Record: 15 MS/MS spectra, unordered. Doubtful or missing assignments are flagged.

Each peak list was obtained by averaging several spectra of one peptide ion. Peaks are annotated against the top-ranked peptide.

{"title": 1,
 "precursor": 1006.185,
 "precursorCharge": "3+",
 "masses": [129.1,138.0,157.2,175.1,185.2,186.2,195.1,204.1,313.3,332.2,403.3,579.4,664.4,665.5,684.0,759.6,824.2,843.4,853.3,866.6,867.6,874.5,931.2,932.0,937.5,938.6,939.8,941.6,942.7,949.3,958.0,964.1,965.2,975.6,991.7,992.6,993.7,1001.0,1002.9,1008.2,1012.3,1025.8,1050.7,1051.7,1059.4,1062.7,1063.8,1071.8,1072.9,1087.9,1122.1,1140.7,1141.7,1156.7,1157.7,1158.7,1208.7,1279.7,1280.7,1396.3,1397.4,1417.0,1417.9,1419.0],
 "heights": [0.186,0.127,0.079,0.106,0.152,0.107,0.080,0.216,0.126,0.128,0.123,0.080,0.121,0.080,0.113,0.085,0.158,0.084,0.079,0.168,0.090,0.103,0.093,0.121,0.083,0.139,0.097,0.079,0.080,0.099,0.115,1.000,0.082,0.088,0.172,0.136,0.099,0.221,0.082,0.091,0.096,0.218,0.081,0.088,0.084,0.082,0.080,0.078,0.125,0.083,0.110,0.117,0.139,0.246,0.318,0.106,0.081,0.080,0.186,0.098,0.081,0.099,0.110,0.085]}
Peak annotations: 129.1 y1-18 | 204.1 y2 | 579.4 y12(2+) | 664.4 y7 | 853.3 b18-18(2+) | 874.5 y9 | 1071.8 b22(2+) | 1140.7 b12 | 1157.7 y12 | 1158.7 y12+i | 1396.3 y29(2+)
Suggested sequence: KPPEMTSGAAVAPLTTIGHPN[Deamidated]APIGQSTSGK (probable)

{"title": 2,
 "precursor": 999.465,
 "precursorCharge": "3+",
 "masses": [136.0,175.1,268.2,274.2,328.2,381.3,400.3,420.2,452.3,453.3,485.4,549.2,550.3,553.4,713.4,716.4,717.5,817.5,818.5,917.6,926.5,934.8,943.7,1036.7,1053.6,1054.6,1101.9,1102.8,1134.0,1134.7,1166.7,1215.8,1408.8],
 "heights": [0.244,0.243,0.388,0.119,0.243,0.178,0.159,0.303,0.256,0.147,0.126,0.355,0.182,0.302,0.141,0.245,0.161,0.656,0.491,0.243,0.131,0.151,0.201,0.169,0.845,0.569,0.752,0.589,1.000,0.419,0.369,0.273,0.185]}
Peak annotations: 175.1 y1 | 452.3 y3 | 553.4 y4 | 713.4 b6-18 | 716.4 y5 | 817.5 y6 | 934.8 y15-18(2+) | 943.7 y15(2+) | 1053.6 y8 | 1054.6 y8+i | 1134.0 y19(2+) | 1166.7 y9 | 1408.8 y11
Suggested sequence: GM[Oxidation]EFSYPAVIQSM[Oxidation]DELIHVTYTYNR (probable)

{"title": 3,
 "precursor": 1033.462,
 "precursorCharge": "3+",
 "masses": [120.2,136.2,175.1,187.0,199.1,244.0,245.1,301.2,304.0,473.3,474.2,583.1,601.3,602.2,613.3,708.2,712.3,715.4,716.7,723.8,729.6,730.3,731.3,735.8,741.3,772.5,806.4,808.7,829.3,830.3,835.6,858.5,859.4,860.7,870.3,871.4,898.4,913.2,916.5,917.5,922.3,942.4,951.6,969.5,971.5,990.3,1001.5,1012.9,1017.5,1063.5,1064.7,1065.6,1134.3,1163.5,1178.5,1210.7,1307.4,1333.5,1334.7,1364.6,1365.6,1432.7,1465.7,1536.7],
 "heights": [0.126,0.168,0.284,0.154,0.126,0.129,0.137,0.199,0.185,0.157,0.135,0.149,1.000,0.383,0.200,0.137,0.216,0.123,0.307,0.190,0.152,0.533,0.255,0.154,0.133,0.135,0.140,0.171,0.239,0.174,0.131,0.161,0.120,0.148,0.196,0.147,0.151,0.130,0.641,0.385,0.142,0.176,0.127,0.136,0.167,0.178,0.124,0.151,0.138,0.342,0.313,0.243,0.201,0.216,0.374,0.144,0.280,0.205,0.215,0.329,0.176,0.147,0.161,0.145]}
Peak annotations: 120.2 immonium F | 136.2 immonium Y | 175.1 y1 | 301.2 y5(2+) | 304.0 y2 | 601.3 y5 | 602.2 y5+i | 613.3 b5 | 712.3 y6-18 | 730.3 y6 | 731.3 y6+i | 829.3 y7 | 898.4 y8-18 | 916.5 y8 | 917.5 y8+i | 1063.5 y9 | 1163.5 b9 | 1178.5 y10 | 1307.4 y11 | 1333.5 b24(2+) | 1334.7 b11 | 1364.6 y12 | 1365.6 y12+i | 1465.7 y13 | 1536.7 y14
Suggested sequence: IRDLDQ[Deamidated]EYEGNVEATGEDFSVEPAEER (favoured); IRDLDQEYEGN[Deamidated]VEATGEDFSVEPAEER (outside chance)
The doubt is over which residue is modified.

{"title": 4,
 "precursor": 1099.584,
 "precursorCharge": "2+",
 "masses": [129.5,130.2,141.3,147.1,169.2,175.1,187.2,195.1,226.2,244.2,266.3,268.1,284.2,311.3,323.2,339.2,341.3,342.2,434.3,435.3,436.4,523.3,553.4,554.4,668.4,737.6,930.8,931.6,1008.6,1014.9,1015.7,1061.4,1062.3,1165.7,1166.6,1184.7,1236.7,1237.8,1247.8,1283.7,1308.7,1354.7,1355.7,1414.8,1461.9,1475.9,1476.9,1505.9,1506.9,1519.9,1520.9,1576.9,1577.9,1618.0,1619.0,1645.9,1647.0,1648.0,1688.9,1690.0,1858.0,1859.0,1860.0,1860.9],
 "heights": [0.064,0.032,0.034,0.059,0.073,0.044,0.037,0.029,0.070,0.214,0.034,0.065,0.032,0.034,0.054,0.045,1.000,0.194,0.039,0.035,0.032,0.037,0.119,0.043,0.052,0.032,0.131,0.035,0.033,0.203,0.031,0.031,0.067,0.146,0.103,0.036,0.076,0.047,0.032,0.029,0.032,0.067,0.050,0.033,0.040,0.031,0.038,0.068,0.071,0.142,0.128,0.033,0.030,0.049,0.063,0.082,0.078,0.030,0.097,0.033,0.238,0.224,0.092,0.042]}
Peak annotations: 130.2 y1-17 | 147.1 y1 | 226.2 y2-18 | 244.2 y2 | 268.1 b3 | 311.3 a4 | 323.2 y3-18 | 339.2 b4 | 341.3 y3 | 523.3 b6 | 553.4 y5 | 554.4 y5+i | 737.6 y7 | 930.8 y17(2+) | 1008.6 y9 | 1014.9 y19(2+) | 1461.9 b14 | 1505.9 y13 | 1506.9 y13+i | 1576.9 y14 | 1577.9 y14+i | 1618.0 a16 | 1645.9 b16 | 1647.0 b16+i | 1858.0 b18 | 1859.0 b18+i | 1860.0 y17 | 1860.9 y17+i
Suggested sequence: GLPAPSVAPVWDRDAIPDPPK (secure)

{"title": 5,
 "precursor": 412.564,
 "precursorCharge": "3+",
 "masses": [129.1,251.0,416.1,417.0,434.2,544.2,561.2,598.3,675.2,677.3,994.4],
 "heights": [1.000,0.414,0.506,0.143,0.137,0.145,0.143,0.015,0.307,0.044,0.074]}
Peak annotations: 129.1 y1-18 | 416.1 y7(2+) | 434.2 a4 | 544.2 b5-17 | 561.2 b5 | 675.2 y5 | 994.4 y8
Suggested sequence: KIYGVDYHLK (probable)

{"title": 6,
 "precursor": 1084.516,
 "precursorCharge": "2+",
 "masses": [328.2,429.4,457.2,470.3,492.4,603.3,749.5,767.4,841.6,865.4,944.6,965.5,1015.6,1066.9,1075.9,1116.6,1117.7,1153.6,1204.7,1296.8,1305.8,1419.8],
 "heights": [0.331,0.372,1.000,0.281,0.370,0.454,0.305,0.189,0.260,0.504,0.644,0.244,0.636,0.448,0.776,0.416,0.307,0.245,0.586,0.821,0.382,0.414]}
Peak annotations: 328.2 b3-17 | 470.3 y4-18 | 492.4 b4 | 603.3 b5-17 | 749.5 b6 | 767.4 b14-18(2+) | 944.6 y8 | 965.5 b8 | 1015.6 y9 | 1075.9 precursor-18(2+) | 1116.6 y10 | 1117.7 y10+i | 1153.6 b10 | 1419.8 y13
Suggested sequence: KESFQEDTSTAEPTEEVIK (probable)

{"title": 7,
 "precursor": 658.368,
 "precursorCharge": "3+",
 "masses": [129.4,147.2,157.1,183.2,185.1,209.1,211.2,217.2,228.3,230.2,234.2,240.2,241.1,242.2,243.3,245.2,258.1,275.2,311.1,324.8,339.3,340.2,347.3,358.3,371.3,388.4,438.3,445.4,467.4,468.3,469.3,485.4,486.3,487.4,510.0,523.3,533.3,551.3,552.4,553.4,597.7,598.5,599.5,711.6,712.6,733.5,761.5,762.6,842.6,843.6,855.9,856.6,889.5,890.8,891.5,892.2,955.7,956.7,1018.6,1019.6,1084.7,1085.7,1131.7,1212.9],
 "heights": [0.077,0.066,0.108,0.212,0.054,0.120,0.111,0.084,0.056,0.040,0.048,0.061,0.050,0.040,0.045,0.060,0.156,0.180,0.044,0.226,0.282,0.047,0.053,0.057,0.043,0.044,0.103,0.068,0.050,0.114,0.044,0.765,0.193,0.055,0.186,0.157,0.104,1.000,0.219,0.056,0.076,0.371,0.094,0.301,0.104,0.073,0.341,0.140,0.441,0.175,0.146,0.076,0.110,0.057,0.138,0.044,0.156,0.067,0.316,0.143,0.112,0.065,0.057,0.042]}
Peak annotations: 147.2 y1 | 209.1 b2 | 243.3 y5(2+) | 275.2 y3 | 324.8 b7(2+) | 371.3 y4-17 | 388.4 y4 | 438.3 b5 | 445.4 b9(2+) | 467.4 y5-18 | 468.3 y5-17 | 469.3 y5-17+i | 485.4 y5 | 486.3 y5+i | 510.0 b10(2+) | 523.3 a6 | 533.3 b6-18 | 551.3 b6 | 552.4 b6+i | 598.5 y6 | 599.5 y6+i | 711.6 y7 | 712.6 y7+i | 733.5 a8 | 761.5 b8 | 762.6 b8+i | 842.6 y8 | 843.6 y8+i | 889.5 b9 | 955.7 y9 | 956.7 y9+i | 1018.6 b10 | 1019.6 b10+i | 1084.7 y10 | 1085.7 y10+i | 1131.7 b11 | 1212.9 y11
Suggested sequence: HAGN[Deamidated]GLPIQEIMILPIGAK (secure)

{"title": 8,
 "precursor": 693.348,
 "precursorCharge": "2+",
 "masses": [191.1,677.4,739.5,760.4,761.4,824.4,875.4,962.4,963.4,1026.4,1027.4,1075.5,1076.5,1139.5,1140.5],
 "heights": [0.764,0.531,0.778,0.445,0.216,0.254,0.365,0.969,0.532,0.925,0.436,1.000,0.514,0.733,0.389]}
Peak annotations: 677.4 y5 | 824.4 y6 | 1026.4 y8 | 1027.4 y8+i | 1139.5 y9 | 1140.5 y9+i
Suggested sequence: FVLSDM[Oxidation]FQNLR (probable)

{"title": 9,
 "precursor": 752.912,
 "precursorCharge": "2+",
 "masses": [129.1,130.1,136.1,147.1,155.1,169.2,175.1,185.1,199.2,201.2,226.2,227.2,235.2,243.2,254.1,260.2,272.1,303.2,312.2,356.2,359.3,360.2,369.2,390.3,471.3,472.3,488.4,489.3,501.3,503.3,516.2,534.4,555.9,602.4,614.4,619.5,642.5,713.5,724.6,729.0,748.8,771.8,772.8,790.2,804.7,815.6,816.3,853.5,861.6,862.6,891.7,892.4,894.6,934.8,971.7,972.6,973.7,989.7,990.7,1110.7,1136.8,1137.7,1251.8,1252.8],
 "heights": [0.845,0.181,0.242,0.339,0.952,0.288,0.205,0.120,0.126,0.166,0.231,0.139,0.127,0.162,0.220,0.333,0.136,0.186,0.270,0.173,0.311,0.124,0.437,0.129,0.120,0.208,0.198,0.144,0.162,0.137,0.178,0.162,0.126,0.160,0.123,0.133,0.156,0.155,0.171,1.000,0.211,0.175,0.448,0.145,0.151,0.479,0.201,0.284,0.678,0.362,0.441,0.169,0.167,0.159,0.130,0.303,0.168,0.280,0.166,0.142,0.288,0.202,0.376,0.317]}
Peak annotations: 129.1 y1-18 | 147.1 y1 | 155.1 b2 | 226.2 a3 | 243.2 y2-17 | 254.1 b3 | 260.2 y2 | 359.3 y3 | 369.2 b4 | 472.3 y4 | 488.4 a5 | 516.2 b5 | 602.4 y5-17 | 619.5 y5 | 724.6 y13(2+) | 804.7 y7 | 861.6 y8 | 862.6 y8+i | 989.7 y9 | 990.7 y9+i | 1136.8 y10 | 1137.7 y10+i | 1251.8 y11 | 1252.8 y11+i
Suggested sequence: GPVDFQGGQFIVLK (secure)

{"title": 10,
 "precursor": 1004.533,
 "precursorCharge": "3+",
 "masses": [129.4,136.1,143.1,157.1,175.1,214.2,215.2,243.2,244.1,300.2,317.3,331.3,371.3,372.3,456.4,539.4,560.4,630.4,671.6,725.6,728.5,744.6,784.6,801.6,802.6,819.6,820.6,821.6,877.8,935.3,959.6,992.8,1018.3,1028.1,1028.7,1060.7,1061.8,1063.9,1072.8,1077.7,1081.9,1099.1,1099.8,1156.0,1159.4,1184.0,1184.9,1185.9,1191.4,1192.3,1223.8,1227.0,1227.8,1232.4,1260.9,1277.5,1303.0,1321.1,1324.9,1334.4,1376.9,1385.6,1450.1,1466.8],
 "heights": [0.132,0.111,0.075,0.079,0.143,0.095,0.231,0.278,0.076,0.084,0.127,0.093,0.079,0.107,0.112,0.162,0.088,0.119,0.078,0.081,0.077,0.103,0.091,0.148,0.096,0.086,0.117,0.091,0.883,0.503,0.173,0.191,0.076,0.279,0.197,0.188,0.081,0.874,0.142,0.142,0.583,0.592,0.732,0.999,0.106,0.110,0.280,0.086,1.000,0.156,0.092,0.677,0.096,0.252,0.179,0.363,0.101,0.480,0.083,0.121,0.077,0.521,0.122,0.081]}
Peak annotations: 136.1 immonium Y | 157.1 y1-18 | 175.1 y1 | 215.2 a2 | 243.2 b2 | 372.3 b3 | 456.4 y4 | 539.4 y10(2+) | 560.4 b5 | 671.6 y12(2+) | 725.6 y6 | 784.6 y14(2+) | 877.8 y15(2+) | 935.3 y16(2+) | 992.8 y17(2+) | 1028.1 y18(2+) | 1060.7 y10-17 | 1061.8 y10-17+i | 1063.9 y19(2+) | 1077.7 y10 | 1099.1 y20(2+) | 1156.0 y21(2+) | 1191.4 y22(2+) | 1223.8 y11-17 | 1227.0 y23(2+) | 1277.5 y24(2+) | 1321.1 y25(2+) | 1385.6 y26(2+) | 1450.1 y27(2+)
Suggested sequence: IEESTAALAAADDWILTYPPTGIRPLAR (secure)

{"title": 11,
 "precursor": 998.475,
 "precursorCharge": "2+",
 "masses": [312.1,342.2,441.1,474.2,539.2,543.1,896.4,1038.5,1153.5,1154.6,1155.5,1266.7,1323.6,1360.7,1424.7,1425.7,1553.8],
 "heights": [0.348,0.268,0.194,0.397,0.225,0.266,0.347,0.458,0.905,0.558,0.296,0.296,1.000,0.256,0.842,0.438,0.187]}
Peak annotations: 896.4 y8 | 1038.5 y10 | 1153.5 y11 | 1154.6 y11+i | 1266.7 y12 | 1323.6 y13 | 1424.7 y14 | 1425.7 y14+i | 1553.8 y15
Suggested sequence: IEAEETGLDAADM[Oxidation]VVTSTK (probable)

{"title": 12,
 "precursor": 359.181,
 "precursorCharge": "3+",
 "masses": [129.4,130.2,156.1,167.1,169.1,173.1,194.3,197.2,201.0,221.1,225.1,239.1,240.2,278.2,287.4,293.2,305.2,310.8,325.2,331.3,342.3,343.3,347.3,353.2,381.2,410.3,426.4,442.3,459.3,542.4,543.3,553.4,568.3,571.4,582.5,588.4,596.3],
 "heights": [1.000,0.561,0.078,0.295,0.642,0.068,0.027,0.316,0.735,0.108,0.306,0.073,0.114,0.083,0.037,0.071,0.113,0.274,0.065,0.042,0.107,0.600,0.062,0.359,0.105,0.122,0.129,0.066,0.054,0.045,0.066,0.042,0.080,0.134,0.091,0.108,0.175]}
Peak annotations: 197.2 a2 | 225.1 b2 | 310.8 b9(3+) | 343.3 y3 | 353.2 b3 | 410.3 b4 | 426.4 y8(2+) | 596.3 b6
Suggested sequence: HSQGEGHPVK (secure)

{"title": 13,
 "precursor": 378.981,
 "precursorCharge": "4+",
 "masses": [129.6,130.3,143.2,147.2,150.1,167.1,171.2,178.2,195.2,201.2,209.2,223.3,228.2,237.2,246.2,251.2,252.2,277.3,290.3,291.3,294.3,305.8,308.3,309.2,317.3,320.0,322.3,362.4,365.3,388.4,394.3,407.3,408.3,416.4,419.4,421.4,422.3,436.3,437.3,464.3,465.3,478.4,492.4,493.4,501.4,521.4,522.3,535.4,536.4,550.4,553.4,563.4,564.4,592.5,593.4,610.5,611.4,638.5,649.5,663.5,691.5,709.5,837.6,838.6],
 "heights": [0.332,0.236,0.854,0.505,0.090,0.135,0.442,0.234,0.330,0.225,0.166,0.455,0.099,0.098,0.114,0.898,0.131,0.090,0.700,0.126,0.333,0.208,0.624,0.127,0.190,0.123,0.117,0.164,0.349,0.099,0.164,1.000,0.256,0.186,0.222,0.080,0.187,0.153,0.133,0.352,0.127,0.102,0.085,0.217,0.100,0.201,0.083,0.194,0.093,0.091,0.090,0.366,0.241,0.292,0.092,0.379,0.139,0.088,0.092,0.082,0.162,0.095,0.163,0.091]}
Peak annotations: 147.2 y1 | 223.3 a2 | 228.2 y2-18 | 246.2 y2 | 251.2 b2 | 290.3 b3-18 | 305.8 y6(2+) | 308.3 b3 | 317.3 y3 | 407.3 b4 | 408.3 b4+i | 416.4 y4 | 419.4 y9(2+) | 478.4 a5 | 535.4 y5-18 or a6 | 553.4 y5 | 563.4 b6 | 592.5 y6-18 | 610.5 y6 | 611.4 y6+i | 837.6 y9 | 838.6 y9+i
Suggested sequence: HIGVVGLGGLGHVAVK (secure)

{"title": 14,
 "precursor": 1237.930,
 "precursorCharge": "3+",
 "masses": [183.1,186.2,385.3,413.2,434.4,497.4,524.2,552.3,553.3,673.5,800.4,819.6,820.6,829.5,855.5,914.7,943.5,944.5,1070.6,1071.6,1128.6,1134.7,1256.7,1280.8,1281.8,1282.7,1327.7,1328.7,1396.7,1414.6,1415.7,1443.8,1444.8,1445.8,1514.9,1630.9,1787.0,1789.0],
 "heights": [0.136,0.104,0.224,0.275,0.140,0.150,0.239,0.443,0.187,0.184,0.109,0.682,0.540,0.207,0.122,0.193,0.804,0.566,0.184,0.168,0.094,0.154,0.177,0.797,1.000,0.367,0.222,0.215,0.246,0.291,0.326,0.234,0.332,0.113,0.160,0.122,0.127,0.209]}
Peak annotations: 524.2 a5 | 552.3 b5 | 553.3 b5+i | 800.4 a7 | 819.6 y6 | 943.5 b8 | 944.5 b8+i | 1070.6 y8 | 1256.7 b11 | 1280.8 y10 | 1327.7 b12 | 1328.7 b12+i | 1396.7 b13-18 | 1414.6 b13 | 1443.8 y11 | 1514.9 y12 | 1787.0 y15
Suggested sequence: GEDLHLYDPSEASPEWVSANAYPINHPLIWYK (probable)

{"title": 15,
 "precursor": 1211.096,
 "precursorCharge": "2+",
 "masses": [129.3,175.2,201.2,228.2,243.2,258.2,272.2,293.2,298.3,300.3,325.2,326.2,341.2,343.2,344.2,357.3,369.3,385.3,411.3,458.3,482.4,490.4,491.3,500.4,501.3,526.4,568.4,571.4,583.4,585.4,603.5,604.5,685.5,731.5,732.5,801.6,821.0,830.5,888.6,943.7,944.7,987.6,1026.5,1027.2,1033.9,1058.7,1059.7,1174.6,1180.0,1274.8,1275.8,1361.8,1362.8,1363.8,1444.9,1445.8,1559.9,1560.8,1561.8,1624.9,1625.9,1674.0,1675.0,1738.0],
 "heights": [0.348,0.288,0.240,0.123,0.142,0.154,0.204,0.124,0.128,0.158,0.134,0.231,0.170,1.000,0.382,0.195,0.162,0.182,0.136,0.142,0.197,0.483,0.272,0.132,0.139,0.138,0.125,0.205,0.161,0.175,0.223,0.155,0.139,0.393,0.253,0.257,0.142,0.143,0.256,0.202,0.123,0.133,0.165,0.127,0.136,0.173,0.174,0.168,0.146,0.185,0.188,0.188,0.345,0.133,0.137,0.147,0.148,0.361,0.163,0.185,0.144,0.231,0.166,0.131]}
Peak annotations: 129.3 a2 | 175.2 y1 | 228.2 y2-18 | 272.2 b3 | 325.2 y3-18 | 343.2 y3 | 357.3 a4 | 385.3 b4 | 482.4 b5-18 | 490.4 y4 | 500.4 b5 | 571.4 b6 | 585.4 y5-18 | 603.5 y5 | 732.5 y6 | 1059.7 y9 or b10 | 1174.6 y10 | 1275.8 y11 | 1362.8 y12 | 1363.8 y12+i | 1624.9 y14 | 1625.9 y14+i | 1738.0 y15
Suggested sequence: GVDLDALLDM[Oxidation]STDDLVQ[Deamidated]LFPAR (secure)

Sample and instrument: Sample organism: Zea mays. Fragmentation used: HCD. Fragments were measured at unit resolution, so match them within 0.5 m/z.